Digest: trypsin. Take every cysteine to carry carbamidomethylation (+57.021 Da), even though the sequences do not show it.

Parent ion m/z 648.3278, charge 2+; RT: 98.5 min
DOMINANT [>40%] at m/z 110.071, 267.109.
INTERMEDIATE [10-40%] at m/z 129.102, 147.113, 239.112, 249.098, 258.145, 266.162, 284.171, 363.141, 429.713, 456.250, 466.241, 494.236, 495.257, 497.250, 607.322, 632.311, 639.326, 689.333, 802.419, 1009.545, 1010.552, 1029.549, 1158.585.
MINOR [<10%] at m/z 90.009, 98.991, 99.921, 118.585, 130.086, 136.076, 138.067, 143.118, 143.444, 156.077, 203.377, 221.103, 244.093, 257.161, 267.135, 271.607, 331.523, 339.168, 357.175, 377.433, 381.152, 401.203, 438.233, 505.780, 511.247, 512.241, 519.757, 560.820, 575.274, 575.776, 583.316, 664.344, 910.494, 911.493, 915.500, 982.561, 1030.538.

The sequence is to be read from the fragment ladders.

The precursor, m/z 648.3278 with charge state 2+, has neutral mass 1294.641 Da.

y fragments, read from the C-terminus, starting with one water and one proton (19.018):
y1 147.113: +128.095 = K
y3 438.233: +291.120 = a gap, perhaps Q + Y
y4 495.257: +57.024 = G
y5 632.311: +137.054 = H
y6 689.333: +57.022 = G
y7 802.419: +113.086 = L/I
y8 915.500: +113.081 = L/I
y9 1029.549: +114.049 = N
y10 1158.585: +129.036 = E
Gap between the last y ion and the whole peptide (MH+): 137.06 = H

b ladder, read from the N-terminal end, beginning with a proton (1.007):
b2 267.109: +266.102 = a gap, perhaps E + H
b3 381.152: +114.043 = N
b4 494.236: +113.084 = L/I
b5 607.322: +113.086 = L/I
b6 664.344: +57.022 = G

These singly charged ions give only part of the sequence: HENLLGHG[291.120]K. Each L may be isoleucine.

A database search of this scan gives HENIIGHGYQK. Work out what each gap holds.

Gap 291.120 -> YQ (291.122)
Its calculated mass is 1294.642 Da, and the precursor gives 1294.641.

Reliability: 0.99
Matched peaks:
imm H	110.071
y1-H2O	129.102
y1-NH3	130.086
imm Y	136.076
y1	147.113
a2	239.112
internal EN	244.093
b2-H2O	249.098
y2-H2O	257.161
y2-NH3	258.145
b2	267.109
internal ENI-H2O	339.168
internal ENI	357.175
b3-H2O	363.141
b3	381.152
b7^2+	401.203
b8^2+	429.713
y3	438.233
a4	466.241
b4	494.236
y4	495.257
b9^2+	511.247
b10^2+	575.274
b10^2+ isotope	575.776
b5	607.322
y5	632.311
parent-H2O^2+	639.326
b6	664.344
y6	689.333
y7	802.419
y8	915.500
y9	1029.549
y10	1158.585